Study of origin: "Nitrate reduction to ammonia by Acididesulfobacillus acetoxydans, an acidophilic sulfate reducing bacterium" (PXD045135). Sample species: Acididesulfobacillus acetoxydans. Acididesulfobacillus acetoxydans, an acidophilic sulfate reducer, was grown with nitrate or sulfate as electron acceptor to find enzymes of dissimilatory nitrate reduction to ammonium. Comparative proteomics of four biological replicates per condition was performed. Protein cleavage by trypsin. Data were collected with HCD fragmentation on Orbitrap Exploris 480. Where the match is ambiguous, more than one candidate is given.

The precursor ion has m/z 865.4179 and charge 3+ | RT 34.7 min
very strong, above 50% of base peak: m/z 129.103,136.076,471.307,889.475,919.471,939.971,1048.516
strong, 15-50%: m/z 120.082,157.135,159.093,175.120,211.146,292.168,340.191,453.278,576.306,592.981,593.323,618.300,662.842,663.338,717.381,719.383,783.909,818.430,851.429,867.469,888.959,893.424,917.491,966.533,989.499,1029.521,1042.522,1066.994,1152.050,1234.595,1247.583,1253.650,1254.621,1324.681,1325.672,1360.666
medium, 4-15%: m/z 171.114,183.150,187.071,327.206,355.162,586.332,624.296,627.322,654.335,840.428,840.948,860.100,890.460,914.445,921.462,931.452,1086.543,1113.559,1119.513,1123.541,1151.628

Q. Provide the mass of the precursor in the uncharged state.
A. Applying (m/z − 1.00728) × 3 yields 2593.232 Da.

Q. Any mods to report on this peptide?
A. The answer is no.

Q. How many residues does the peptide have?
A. It has 22 residues.

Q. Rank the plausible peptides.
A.
* YKGLGEMNPEQLWETTMDPAKR: confident, 99%

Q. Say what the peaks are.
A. Y immonium = 136.076, W immonium = 159.093, GL internal = 171.114, y1 = 175.120, GE internal = 187.071, b2 = 292.168, PEQ internal = 355.162, y4 = 471.307, y5 = 586.332, b11^2+ = 624.296, y6 = 717.381, y7 = 818.430, y14^2+ = 851.429, b8 = 893.424, y8 = 919.471, y9 = 1048.516, y18^2+ = 1066.994, b10 = 1119.513, y19^2+ = 1123.541, y20^2+ = 1152.050, y10 = 1234.595, b11 = 1247.583, b12 = 1360.666

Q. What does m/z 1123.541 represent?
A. Ion y19^2+ is the peak at m/z 1123.541: the last 19 residues (LGEMNPEQLWETTMDPAKR), charge 2+.

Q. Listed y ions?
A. y1, y4, y5, y6, y7, y8, y9, y10, y14, y18, y19 and y20.

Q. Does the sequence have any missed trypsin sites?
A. Yes; the enzyme missed 2, after K2 and K21.

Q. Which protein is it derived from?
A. DNA gyrase subunit B (gyrB, A0A8S0WL58), residues 609 to 630.